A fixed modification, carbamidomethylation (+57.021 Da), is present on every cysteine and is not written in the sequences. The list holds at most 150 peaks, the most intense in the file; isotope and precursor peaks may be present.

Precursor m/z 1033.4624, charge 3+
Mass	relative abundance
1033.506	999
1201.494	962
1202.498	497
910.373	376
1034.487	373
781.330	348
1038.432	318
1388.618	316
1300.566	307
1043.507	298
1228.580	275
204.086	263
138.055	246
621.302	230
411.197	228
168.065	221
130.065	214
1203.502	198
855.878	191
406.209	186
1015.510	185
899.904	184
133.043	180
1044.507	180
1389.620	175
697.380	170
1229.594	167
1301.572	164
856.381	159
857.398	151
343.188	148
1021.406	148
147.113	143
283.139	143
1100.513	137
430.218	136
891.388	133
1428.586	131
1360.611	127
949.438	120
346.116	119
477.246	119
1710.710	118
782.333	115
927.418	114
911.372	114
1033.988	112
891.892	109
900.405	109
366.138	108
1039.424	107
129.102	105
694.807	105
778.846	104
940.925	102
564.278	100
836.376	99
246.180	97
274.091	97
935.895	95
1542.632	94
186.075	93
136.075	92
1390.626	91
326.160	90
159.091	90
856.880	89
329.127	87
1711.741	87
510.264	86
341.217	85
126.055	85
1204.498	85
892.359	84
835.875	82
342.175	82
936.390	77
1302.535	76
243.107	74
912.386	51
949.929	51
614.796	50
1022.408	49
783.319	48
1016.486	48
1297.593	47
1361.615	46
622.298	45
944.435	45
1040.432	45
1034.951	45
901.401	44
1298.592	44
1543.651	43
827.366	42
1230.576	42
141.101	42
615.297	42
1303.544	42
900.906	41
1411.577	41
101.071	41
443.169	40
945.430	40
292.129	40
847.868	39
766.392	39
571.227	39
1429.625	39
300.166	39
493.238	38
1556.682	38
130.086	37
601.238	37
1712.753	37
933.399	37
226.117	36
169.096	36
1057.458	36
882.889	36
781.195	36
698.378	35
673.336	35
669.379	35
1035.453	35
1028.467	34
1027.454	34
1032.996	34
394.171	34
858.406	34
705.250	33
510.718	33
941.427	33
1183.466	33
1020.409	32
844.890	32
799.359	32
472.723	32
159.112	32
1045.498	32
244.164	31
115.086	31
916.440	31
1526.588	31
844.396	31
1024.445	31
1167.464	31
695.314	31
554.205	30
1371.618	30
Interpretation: WRSPGLCSVGQCPANQVYQECGSACVK
Reliability: very strong
PTMs: only the fixed ones
Error: +0.9 ppm
Bonds covered: 22 of 26
Observed mass: 3097.365 Da
Order taken from the database: W1-R2, P4-L6, P13-A14
Fragment matches: 147.113 -> y1, 246.180 -> y2, 406.209 -> y3, 477.246 -> y4, 564.278 -> y5, 621.302 -> y6, 781.330 -> y7, 910.373 -> y8, 1038.432 -> y9, 1201.494 -> y10, 1300.566 -> y11, 855.878 -> y15(2+), 935.895 -> y16(2+), 343.188 -> b2, 430.218 -> b3, 697.380 -> b6, 857.398 -> b7, 944.435 -> b8, 472.723 -> b8(2+), 1043.507 -> b9, 1100.513 -> b10, 1228.580 -> b11, 614.796 -> b11(2+), 1388.618 -> b12, 694.807 -> b12(2+), 1556.682 -> b14, 778.846 -> b14(2+), 835.875 -> b15(2+), 899.904 -> b16(2+), 949.438 -> b17(2+), 129.102 -> y1-H2O, 130.086 -> y1-NH3, 892.359 -> y8-H2O, 1020.409 -> y9-H2O, 1021.406 -> y9-NH3, 510.718 -> y9-H2O(2+), 1183.466 -> y10-H2O, 1411.577 -> y12-NH3, 326.160 -> b2-NH3, 927.418 -> b8-NH3, 827.366 -> b15-NH3(2+), 891.388 -> b16-NH3(2+), 940.925 -> b17-NH3(2+), 1302.535 -> b23-H2O(2+), 669.379 -> a6, 916.440 -> a8, 1015.510 -> a9, 1360.611 -> a12, 1027.454 -> prec-H2O(3+), 141.101 -> internal PA-CO, 169.096 -> internal PA, 243.107 -> internal NQ, 283.139 -> internal PAN, 292.129 -> internal YQ, 329.127 -> internal CPA, 342.175 -> internal NQV, 346.116 -> internal GQC, 411.197 -> internal PANQ, 443.169 -> internal GQCP, 510.264 -> internal PANQV, 101.071 -> imm Q, 133.043 -> imm C(cam), 136.075 -> imm Y, 159.091 -> imm W, 615.297 -> b11(2+) M+1, 695.314 -> b12(2+) M+1, 698.378 -> b6 M+1, 782.333 -> y7 M+1, 836.376 -> b15(2+) M+1, 856.381 -> y15(2+) M+1, 856.880 -> y15(2+) M+2, 858.406 -> b7 M+1, 891.892 -> b16-NH3(2+) M+1, 900.405 -> b16(2+) M+1, 900.906 -> b16(2+) M+2, 901.401 -> b16(2+) M+3, 911.372 -> y8 M+1, 936.390 -> y16(2+) M+1, 941.427 -> b17-NH3(2+) M+1, 1022.408 -> y9-NH3 M+1, 1044.507 -> b9 M+1, 1202.498 -> y10 M+1, 1203.502 -> y10 M+2, 1204.498 -> y10 M+3, 1229.594 -> b11 M+1, 1301.572 -> y11 M+1, 1361.615 -> a12 M+1, 1389.620 -> b12 M+1, 1390.626 -> b12 M+2

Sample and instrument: Organism: Homo sapiens. Experimental condition: material: ejaculated spermatozoa. Digestion: trypsin. MS/MS fragmentation: HCD.